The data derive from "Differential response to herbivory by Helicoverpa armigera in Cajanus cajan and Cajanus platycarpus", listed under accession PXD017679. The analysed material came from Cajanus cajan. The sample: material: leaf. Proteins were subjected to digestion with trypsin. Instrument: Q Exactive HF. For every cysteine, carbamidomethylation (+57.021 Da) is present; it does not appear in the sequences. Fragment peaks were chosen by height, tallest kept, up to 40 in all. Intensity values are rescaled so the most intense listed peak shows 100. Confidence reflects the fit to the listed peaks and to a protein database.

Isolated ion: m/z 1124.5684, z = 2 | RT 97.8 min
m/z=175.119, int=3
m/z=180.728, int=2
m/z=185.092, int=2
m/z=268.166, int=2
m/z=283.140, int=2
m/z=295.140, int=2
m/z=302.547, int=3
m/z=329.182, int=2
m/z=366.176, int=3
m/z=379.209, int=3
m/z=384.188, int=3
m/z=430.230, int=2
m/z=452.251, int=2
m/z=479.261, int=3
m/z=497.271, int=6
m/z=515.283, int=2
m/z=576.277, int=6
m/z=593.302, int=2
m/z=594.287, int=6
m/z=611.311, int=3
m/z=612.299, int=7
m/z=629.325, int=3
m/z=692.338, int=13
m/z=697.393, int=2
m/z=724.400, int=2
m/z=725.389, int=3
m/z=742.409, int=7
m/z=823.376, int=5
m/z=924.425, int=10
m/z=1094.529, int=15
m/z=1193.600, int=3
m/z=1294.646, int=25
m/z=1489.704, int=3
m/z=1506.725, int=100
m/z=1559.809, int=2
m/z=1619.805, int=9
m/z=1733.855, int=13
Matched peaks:
y1	175.119
y3	379.209
y6	692.338
y7	823.376
y8	924.425
y10	1094.529
y11	1193.600
y12	1294.646
y14	1506.725
y15	1619.805
y16	1733.855
b6	515.283
b7	629.325
b8	742.409
y14-NH3	1489.704
b4-H2O	283.140
b5-H2O	384.188
b6-H2O	497.271
b7-H2O	611.311
b7-NH3	612.299
b8-H2O	724.400
b8-NH3	725.389
int(PS)	185.092
int(TLN)	329.182
int(TTLN)	430.230
Peptide call: AGATTLNIPDTVGITMPSEFGR, almost certain, 99%
Theoretical neutral mass: 2247.1205 Da; Taxon: Cajanus cajan; Observed mass: 2247.122 Da; Residues whose order the peaks leave open: A1-L6, P9-D10, G13-I14, P17-E19, F20-G21